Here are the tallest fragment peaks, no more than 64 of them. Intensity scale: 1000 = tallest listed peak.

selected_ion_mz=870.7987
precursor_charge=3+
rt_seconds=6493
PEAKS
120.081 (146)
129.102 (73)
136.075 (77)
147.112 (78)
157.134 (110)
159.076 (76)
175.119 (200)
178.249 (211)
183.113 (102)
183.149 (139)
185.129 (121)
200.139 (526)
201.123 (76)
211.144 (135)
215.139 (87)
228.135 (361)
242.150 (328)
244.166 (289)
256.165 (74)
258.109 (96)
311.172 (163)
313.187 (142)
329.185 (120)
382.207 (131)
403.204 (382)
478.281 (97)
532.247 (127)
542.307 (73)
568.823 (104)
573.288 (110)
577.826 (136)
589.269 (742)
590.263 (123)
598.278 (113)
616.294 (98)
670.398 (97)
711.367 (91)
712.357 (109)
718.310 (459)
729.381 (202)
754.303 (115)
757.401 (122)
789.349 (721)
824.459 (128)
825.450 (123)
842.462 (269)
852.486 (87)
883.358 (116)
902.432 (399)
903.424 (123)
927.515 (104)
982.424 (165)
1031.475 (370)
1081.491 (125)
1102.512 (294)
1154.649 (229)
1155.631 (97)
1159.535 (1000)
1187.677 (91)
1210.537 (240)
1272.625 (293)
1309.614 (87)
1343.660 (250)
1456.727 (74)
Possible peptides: {"NLTASEIILQALALGAELAEGEGGNR": "very strong"}
Molecular formula: C111H188N32O40
Calculated mass: 2609.3661 Da
Precursor mass error: +3.1 ppm
Bond coverage: 18 of 25
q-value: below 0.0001
Neutral mass: 2609.374 Da
Order not fixed by the main ion series: N1-L2, A4-E6, L9-A11, G23-N25
Ions assigned:
175.119 → y1
403.204 → y4
532.247 → y5
589.269 → y6
718.310 → y7
789.349 → y8
902.432 → y9
1031.475 → y10
1102.512 → y11
1159.535 → y12
1272.625 → y13
1343.660 → y14
1456.727 → y15
228.135 → b2
329.185 → b3
616.294 → b6
729.381 → b7
842.462 → b8
1154.649 → b11
311.172 → b3-H2O
382.207 → b4-H2O
598.278 → b6-H2O
711.367 → b7-H2O
712.357 → b7-NH3
824.459 → b8-H2O
200.139 → a2
157.134 → internal-AL-CO
185.129 → internal-AL
215.139 → internal-LT
242.150 → internal-LQ
256.165 → internal-ALA
258.109 → internal-GAE
313.187 → internal-LQA
Probably co-isolated: GTATTVEVVEGMEFDR [z=2] - b2 159.076, y7 883.358, y8 982.424, y10 1210.537, y11 1309.614

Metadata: Sample organism: Moorella thermoacetica ATCC 39073. Sample details: strain: ATCC 39073. The peptides come from proteins digested with trypsin. The instrument in this experiment was Orbitrap Fusion Lumos; ions were fragmented by HCD.